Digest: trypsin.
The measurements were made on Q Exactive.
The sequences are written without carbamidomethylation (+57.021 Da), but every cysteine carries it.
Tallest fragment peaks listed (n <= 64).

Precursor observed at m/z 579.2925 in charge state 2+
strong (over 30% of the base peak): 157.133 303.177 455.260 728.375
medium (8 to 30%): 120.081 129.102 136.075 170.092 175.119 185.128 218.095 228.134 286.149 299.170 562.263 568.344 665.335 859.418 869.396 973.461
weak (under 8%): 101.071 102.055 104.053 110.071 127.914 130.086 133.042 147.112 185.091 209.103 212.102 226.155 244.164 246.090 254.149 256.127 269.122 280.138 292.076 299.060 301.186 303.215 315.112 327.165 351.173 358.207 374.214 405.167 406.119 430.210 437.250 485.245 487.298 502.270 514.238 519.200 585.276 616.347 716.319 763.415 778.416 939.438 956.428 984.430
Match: ALNMCIPGGPK
ID confidence: firm, 99%
Molecular formula: C49H84N14O14S2
Explained intensity: 65%
Bonds covered: 9 of 10
Neutral mass: 1156.570 Da
Order not shown by the fragments: A1-L2
Assigned peaks:
Imm-M 104.053
y1-H2O 129.102
y1-NH3 130.086
Imm-C(cam) 133.042
y1 147.112
a2 157.133
b2 185.128
PGG internal 212.102
NM-CO internal 218.095
y2-H2O 226.155
y5^2 228.134
y2 244.164
NM internal 246.090
MC internal 292.076
b3 299.170
y3 301.186
y4 358.207
NMC internal 406.119
b4 430.210
y5 455.260
LNMC internal 519.200
y6 568.344
y7 728.375
y8 859.418
y9-NH3 956.428
y9 973.461